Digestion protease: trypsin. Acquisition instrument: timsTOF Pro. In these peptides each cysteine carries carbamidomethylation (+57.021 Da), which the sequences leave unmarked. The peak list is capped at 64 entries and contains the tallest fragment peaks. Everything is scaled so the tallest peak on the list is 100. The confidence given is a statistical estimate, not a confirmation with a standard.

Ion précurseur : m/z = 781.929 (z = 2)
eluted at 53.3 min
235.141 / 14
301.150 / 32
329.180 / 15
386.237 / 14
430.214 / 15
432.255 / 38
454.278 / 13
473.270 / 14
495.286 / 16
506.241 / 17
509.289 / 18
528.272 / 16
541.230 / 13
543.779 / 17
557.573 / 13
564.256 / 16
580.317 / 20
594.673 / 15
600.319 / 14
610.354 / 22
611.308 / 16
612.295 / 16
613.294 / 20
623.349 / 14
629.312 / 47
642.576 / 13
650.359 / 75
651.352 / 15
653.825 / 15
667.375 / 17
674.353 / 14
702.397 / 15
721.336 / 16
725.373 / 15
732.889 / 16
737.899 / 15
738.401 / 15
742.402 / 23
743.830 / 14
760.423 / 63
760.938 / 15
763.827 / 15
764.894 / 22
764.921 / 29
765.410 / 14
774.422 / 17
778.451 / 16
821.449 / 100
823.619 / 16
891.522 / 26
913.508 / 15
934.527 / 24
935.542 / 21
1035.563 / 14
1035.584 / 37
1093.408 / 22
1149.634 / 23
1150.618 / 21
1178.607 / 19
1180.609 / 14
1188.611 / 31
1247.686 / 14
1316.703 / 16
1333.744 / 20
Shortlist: {"TQALNTLK[Carbamyl]AFSGIR": "probable"}
Modified residues: carbamylation on K8 | Molecular formula: C68H115N21O21 | Calculated mass: 1561.8576 Da | Bonds covered: 8 of 13 | Neutral mass: 1561.843 Da | Order not fixed by the main ion series: T1-Q2, A9-F10, S11-R14
Assigned peaks:
301.150,b(3)
329.180,internal LNT
386.237,internal TLK[Carbamyl]
432.255,y(4)
509.289,y(9)-H2O 2+
528.272,b(5)
611.308,b(6)-H2O
612.295,b(6)-NH3
623.349,y(11)-NH3 2+
629.312,b(6)
650.359,y(6)
667.375,y(12) 2+
725.373,b(7)-NH3
742.402,b(7)
821.449,y(7)
913.508,b(8)
934.527,y(8)
1035.584,y(9)
1149.634,y(10)
1316.703,y(12)-NH3
1333.744,y(12)